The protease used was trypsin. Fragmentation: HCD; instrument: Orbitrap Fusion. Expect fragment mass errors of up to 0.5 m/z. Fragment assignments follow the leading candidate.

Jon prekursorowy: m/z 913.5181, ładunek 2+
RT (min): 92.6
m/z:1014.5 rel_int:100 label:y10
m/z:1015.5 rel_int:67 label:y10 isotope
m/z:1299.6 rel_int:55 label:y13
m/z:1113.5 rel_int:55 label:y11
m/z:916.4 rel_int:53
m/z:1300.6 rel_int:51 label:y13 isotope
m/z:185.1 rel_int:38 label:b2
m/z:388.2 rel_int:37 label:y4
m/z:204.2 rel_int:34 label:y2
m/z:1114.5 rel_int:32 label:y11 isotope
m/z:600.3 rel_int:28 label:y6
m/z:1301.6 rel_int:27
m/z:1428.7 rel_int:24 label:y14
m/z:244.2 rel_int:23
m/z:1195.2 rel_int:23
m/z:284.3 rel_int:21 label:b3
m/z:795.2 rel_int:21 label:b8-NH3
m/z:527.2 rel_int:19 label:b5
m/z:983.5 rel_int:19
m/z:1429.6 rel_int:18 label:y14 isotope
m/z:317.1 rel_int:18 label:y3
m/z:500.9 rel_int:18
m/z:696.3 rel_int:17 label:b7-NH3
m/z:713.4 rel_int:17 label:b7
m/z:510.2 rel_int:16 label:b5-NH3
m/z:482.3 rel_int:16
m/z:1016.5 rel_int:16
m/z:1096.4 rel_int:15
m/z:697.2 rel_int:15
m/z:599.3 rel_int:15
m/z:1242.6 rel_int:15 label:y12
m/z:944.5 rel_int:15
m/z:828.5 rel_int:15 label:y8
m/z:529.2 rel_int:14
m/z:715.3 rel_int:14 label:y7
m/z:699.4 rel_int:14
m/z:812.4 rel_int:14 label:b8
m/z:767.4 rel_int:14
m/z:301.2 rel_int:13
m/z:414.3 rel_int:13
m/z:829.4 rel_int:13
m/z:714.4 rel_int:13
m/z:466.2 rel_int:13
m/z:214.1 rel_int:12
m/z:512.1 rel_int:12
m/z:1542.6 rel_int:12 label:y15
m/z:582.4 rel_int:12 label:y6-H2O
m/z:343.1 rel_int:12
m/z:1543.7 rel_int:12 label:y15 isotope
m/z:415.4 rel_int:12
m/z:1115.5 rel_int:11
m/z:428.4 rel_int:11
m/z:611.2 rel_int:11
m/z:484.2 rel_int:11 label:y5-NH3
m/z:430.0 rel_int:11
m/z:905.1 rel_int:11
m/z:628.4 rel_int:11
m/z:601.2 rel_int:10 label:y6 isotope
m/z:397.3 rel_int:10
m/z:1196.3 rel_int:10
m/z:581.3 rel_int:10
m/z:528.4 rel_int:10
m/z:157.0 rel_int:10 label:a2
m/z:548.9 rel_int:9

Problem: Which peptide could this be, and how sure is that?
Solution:
1. LAVNEGEVVSLDVIALGK (prob. 0.99)

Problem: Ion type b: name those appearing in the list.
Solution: b2, b3, b5, b7 and b8.

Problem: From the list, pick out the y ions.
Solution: y2, y3, y4, y6, y7, y8, y10, y11, y12, y13, y14 and y15.

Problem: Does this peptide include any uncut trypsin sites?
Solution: None.

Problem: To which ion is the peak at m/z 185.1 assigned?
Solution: The peak at m/z 185.1 is b2: the first 2 residues (LA), charge 1+.